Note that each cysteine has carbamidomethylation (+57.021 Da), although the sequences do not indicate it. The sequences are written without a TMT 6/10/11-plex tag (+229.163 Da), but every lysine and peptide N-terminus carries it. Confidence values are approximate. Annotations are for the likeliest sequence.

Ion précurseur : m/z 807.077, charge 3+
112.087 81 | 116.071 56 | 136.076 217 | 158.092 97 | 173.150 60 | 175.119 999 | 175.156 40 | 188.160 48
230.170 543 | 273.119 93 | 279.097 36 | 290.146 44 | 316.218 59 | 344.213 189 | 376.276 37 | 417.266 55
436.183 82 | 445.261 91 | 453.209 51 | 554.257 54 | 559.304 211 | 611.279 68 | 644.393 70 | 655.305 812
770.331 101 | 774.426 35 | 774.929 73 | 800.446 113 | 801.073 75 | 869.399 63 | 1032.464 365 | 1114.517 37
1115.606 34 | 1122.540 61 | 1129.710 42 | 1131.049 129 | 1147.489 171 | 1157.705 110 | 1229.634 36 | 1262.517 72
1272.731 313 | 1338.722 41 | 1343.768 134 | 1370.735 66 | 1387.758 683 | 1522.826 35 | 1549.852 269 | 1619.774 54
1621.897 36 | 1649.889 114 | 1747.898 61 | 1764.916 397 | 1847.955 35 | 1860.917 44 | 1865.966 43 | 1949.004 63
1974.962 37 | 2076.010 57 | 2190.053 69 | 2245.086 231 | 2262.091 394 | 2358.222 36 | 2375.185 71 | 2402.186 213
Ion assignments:
y1 +R 175.119
y2 +D 290.146
y3 +Y 453.209
y4 +T 554.257
y5 +T 655.305
y6 +D 770.331
y7 +V 869.399
y8 +Y 1032.464
y9 +D 1147.489
y10 +D 1262.517
y11 +K 1619.774
y13 +LQ 1860.917
y14 +N 1974.962
y15 +T 2076.010
b1 +N 344.213
b2 +T 445.261
b3 +N 559.304
b5 +LQ 800.446
b6 +K 1157.705
b7 +D 1272.731
b8 +D 1387.758
b10 +YV 1649.889
b11 +D 1764.916
b12 +T 1865.966
b15 +TYD 2245.086
y1-17 158.092
y2-17 273.119
y3-17 436.183
b8-17 1370.735
b11-17 1747.898
b12-18 1847.955
b13-18 1949.004
a1 316.218
a2 417.266
a6 1129.710
a10 1621.897
prec-18(3+) 801.073
internal DY 279.097
imm R-17 112.087
imm Y 136.076
tag ion 230.170
Top candidate: NTNLQKDDYVDTTYDR
Probability correct: 0.99
Calculated mass: 2418.2069 Da | Matched intensity: 78% | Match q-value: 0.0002 | Residues whose order the peaks leave open: L4-Q5

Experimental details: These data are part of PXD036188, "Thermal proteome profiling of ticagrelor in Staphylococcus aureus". In terms of species, the sample is from Staphylococcus aureus. Sample details: tmt mix: ticagrelor doses and temperatures (2D thermal proteome profiling). Digestion: trypsin. Spectrometer: Q Exactive.